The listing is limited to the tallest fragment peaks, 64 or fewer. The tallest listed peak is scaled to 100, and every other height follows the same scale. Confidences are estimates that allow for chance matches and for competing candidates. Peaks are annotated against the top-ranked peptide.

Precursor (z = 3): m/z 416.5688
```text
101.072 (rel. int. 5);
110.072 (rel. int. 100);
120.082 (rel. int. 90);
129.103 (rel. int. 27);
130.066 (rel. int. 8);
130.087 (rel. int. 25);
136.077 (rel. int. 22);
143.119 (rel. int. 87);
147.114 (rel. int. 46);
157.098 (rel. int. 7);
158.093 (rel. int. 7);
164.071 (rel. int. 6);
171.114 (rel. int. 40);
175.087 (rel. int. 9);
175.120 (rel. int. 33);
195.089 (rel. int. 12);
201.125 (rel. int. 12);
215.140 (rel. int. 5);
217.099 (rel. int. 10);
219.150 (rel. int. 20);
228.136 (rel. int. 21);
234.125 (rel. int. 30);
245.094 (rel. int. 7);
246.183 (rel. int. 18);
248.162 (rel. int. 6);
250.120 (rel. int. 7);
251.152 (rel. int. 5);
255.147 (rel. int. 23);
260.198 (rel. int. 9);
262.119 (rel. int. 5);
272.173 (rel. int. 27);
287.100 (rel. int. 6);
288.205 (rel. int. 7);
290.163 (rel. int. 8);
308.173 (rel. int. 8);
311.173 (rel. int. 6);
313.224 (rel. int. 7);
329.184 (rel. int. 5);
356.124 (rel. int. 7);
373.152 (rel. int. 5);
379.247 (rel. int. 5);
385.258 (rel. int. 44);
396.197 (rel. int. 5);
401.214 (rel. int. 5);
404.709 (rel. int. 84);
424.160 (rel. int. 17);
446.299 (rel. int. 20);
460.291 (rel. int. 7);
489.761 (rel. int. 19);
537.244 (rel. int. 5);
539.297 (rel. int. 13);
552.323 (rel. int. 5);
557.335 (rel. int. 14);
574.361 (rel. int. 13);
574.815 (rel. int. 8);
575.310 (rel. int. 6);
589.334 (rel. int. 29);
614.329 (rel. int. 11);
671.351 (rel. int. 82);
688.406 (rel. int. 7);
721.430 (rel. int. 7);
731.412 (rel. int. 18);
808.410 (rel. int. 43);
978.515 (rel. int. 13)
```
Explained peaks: 175.120 = y1 +R; 272.173 = y2 +P; 385.258 = y3 +I; 614.329 = y5 +ND; 671.351 = y6 +G; 808.410 = y7 +H; 404.709 = y7²⁺; 978.515 = y9 +GI; 489.761 = y9²⁺; 539.297 = y10²⁺ +V; 574.815 = y11²⁺ +A; 171.114 = b2 +VA; 158.093 = y1-NH3; 255.147 = y2-NH3; 396.197 = y7-NH3²⁺; 143.119 = a2; 129.103 = internal-VG-CO; 157.098 = internal-VG; 195.089 = internal-HG; 228.136 = internal-AVG; 251.152 = internal-IH; 287.100 = internal-GND; 308.173 = internal-GIH; 424.160 = internal-HGND; 110.072 = immonium H
Best match: VAVGIHGNDIPR (prob. 99%)
Elemental formula: C54H90N18O16
Mass error: +5.1 ppm
Explained intensity: 59%
Bonds covered: 9 of 11
Protein match: Ribonucleoside-diphosphate reductase (RNR1, Q5A0N3)
Location: 174-185
Taxon: Candida albicans
Measured neutral mass: 1246.685 Da
Order taken from the database: G4-I5, N8-D9

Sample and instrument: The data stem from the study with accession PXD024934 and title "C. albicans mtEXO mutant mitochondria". The analysed material came from Candida albicans. Recorded for this sample: material: isolated mitochondria; extract: FASP trypsin digest. The peptides come from proteins digested with trypsin. Fragmentation was carried out by HCD, with LTQ Orbitrap Elite as the instrument.